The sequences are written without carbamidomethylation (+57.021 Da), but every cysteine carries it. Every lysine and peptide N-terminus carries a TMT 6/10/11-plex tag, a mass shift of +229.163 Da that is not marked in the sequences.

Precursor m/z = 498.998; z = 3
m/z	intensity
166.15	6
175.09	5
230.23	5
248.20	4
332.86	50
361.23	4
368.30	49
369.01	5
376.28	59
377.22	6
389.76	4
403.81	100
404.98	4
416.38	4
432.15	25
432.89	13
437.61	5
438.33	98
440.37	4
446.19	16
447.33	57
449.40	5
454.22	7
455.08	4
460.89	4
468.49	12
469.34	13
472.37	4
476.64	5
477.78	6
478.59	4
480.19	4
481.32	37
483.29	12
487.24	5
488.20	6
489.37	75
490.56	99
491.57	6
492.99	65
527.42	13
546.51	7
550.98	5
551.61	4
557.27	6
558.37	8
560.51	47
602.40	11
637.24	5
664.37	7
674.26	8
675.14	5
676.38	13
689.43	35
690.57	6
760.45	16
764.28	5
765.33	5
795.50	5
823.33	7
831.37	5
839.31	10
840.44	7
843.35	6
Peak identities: 376.28 -> y1 +K | 489.37 -> y2 +L | 602.40 -> y3 +L | 689.43 -> y4 +S | 760.45 -> y5 +A | 416.38 -> y6 2+ +A | 527.42 -> b3 +AIL | 664.37 -> b4 +H | 332.86 -> b4 2+ | 368.30 -> b5 2+ +A | 403.81 -> b6 2+ +A | 447.33 -> b7 2+ +S | 560.51 -> b9 2+ +LL | 438.33 -> b7-H2O 2+ | 492.99 -> precursor-H2O 3+ | 377.22 -> y1 isotope | 690.57 -> y4 isotope
What it could be:
#1 AILHAASLLK (99%)
Calculated mass: 1493.9699 Da
Explained intensity: 61%
Protein: E3 ubiquitin-protein ligase HERC2 (PAPYR_6903, A0ABQ8UH86)
Measured neutral mass: 1493.972 Da

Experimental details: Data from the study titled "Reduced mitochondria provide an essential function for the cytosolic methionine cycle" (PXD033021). The biological material was derived from Paratrimastix pyriformis. Experimental condition: material: cells; tmt channels: differential centrifugation subcellular fractions (LOPIT). The digesting enzyme was trypsin. Fragmentation by CID; spectra measured on Orbitrap Fusion. Expect fragment mass errors of up to 0.5 m/z.